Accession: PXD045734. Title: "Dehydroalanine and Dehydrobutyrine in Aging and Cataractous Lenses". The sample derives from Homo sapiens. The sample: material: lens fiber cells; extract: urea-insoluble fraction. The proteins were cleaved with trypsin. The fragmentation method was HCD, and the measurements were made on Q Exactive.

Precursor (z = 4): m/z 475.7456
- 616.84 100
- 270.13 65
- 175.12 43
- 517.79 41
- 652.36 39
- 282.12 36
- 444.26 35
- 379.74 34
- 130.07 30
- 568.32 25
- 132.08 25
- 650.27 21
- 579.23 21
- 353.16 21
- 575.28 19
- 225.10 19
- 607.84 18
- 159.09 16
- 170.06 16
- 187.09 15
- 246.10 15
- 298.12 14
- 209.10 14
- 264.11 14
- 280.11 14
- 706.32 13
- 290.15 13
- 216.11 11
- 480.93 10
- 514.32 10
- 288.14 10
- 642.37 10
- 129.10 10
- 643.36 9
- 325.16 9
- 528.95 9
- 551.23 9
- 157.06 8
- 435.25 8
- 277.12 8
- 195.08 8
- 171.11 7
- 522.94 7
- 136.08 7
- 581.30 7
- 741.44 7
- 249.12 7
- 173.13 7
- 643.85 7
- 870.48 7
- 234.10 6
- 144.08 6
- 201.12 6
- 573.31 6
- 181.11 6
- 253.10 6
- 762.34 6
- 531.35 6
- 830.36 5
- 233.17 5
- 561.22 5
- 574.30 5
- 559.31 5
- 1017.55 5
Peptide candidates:
* EWGSHAPTFQ[+0.9840]VQSIRR (confidence 95%)
PTMs: deamidation on Q10
Molecular formula: C84H126N26O25
Mass error: +7.6 ppm
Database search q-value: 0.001
Organism: Homo sapiens
Precursor neutral mass: 1898.953 Da
Order taken from the database: E1-W2, G3-S4, V11-R15
Fragment assignments: 159.09: immonium W, 173.13: SI-CO internal, 175.12: y1, 181.11: HA-CO internal, 201.12: SI internal, 209.10: HA internal, 249.12: TF internal, 264.11: GSH-H2O internal, 277.12: FQ[+0.9840] internal, 282.12: GSH internal, 288.14: a2, 298.12: b2-H2O, 353.16: GSHA internal, 379.74: y6^2, 435.25: y7-H2O^2, 444.26: y7^2, 480.93: y12^3, 514.32: y4-NH3, 517.79: y8^2, 528.95: y14^3, 559.31: y9-H2O^2, 568.32: y9^2, 579.23: b5-H2O, 607.84: y10-H2O^2, 616.84: y10^2, 642.37: y5-NH3, 643.36: y11-H2O^2, 643.85: y11-NH3^2, 650.27: b6-H2O, 652.36: y11^2, 741.44: y6-NH3, 870.48: y7-NH3, 1017.55: y8-NH3